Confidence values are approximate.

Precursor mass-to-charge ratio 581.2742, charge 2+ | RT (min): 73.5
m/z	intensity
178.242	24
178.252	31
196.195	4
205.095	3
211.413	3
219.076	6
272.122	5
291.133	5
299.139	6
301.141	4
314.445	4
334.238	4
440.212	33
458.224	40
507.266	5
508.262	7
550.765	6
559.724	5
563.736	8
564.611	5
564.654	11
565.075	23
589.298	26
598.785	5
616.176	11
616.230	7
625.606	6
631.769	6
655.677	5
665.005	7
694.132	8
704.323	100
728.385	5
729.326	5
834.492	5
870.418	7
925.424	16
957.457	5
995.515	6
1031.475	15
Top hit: AEASVDPSLSW
Est. probability: 99%
PTMs: none
Molecular formula: C51H76N12O19
Precursor error: -1.0 ppm
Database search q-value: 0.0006
Protein match: Something about silencing protein 10 (UTP3, Q9NQZ2)
Protein's organism: Homo sapiens
Order taken from the database: A1-A3, S4-V5, P7-L9
Annotated peaks:
205.095	y1
272.122	b3
440.212	b5-H2O
458.224	b5
589.298	y5
704.323	y6
870.418	b9
957.457	b10

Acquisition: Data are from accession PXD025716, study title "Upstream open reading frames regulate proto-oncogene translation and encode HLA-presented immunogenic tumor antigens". The sample is from Homo sapiens. Sample conditions: material: CD34-enriched hematopoietic progenitor cells from mobilized blood; clinical group: benign (no hematological malignancy); extract: HLA class I peptides (W6/32 immunoaffinity); method: nano-LC-MS/MS, Orbitrap Fusion Lumos, CID, positive. Protease treatment was omitted before the peptides were measured. Fragmentation = CID.